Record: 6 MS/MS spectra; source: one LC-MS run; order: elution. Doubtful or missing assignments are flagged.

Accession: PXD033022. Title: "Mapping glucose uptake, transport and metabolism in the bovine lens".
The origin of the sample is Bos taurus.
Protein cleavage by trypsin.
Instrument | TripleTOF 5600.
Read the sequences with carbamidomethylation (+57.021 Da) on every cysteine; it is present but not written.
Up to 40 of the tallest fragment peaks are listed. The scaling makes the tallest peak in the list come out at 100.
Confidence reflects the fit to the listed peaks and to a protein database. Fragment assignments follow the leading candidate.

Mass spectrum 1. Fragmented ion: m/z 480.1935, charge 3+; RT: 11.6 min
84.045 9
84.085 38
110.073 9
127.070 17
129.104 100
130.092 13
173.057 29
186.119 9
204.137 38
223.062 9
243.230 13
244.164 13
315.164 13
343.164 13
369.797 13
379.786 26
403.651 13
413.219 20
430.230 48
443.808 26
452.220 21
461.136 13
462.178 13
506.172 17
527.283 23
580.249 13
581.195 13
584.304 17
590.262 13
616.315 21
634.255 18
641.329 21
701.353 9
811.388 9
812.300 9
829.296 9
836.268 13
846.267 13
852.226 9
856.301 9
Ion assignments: no assignments
Candidate: none found

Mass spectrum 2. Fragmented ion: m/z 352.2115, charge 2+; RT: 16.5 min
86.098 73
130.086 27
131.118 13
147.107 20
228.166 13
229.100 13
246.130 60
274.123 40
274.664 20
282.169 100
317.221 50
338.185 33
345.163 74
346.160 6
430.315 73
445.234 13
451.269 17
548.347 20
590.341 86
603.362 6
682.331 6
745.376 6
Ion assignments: no assignments
Candidate: no confident match

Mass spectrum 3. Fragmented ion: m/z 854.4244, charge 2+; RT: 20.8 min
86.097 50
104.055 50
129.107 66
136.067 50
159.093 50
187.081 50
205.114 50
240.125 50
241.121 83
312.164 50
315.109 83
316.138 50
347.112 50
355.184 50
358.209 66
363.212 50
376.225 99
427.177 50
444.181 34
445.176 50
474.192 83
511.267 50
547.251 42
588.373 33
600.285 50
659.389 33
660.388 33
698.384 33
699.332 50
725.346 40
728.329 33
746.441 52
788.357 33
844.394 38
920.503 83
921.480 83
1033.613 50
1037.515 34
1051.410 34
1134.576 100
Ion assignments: no assignments
Candidate: no reliable match

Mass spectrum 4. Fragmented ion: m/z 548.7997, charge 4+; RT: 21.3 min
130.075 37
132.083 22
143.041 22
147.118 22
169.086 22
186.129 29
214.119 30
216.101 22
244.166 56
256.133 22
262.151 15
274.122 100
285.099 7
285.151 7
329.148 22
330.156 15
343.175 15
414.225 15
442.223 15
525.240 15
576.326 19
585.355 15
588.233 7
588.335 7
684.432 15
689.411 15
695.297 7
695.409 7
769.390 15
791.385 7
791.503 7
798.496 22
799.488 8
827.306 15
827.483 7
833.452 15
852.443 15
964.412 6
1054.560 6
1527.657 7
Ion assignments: no assignments
Candidate: not identified

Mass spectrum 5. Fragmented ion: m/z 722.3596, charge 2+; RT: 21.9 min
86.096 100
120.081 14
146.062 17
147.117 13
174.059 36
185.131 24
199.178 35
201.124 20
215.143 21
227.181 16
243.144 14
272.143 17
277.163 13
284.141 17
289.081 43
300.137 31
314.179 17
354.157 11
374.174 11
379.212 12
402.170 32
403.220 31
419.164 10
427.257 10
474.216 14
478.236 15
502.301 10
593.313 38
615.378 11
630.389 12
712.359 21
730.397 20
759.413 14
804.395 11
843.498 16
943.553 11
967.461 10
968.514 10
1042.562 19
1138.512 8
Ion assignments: no assignments
Candidate: unknown

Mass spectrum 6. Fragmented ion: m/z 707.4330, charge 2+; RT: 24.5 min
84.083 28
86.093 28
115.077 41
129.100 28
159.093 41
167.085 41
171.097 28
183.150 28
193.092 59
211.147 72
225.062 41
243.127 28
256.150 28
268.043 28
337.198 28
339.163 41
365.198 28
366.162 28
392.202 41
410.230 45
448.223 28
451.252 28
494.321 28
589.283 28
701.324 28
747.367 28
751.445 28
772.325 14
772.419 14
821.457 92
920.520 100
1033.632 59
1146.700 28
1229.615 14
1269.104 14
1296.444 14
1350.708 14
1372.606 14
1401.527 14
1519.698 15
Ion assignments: {"y3-NH3": 392.202, "y7": 821.457, "y8": 920.520, "y9": 1033.632, "y10": 1146.700}
Candidate: GLPLLVALLDHPR
Estimated probability: 0.55
Runners-up: none of these (0.45)